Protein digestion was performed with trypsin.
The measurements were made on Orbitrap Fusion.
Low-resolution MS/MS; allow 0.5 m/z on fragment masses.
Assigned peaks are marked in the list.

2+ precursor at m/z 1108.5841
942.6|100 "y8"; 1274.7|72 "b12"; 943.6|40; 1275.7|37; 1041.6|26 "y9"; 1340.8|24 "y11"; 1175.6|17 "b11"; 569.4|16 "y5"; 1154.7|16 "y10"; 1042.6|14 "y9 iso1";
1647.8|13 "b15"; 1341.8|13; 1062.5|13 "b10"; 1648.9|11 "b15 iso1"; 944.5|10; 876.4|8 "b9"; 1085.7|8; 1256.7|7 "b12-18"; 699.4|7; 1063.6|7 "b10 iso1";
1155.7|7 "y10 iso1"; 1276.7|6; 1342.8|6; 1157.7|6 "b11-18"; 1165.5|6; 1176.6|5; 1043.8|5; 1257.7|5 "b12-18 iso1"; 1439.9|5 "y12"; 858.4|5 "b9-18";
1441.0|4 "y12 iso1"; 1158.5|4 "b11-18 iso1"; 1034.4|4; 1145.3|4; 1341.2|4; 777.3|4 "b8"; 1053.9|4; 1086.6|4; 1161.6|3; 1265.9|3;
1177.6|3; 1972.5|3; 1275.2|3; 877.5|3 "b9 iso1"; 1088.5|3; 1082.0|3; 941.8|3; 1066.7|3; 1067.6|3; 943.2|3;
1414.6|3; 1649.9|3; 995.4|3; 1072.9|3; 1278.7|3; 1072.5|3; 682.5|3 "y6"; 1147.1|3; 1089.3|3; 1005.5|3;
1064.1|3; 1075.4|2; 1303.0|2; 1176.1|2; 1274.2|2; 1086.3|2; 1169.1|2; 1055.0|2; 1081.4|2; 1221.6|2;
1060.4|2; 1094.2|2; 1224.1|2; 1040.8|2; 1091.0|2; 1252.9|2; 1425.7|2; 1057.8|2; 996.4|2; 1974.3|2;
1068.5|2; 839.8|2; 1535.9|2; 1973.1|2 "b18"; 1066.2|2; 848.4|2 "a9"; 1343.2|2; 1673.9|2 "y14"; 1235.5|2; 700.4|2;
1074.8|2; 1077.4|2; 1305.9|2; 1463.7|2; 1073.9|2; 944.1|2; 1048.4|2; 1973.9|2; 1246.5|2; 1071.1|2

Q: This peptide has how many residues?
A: 20 residues in total.

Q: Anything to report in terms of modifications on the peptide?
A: No, there is none to report.

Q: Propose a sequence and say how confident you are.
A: AGADLDSFVWLVPYLPIDPK
Reliability: 99%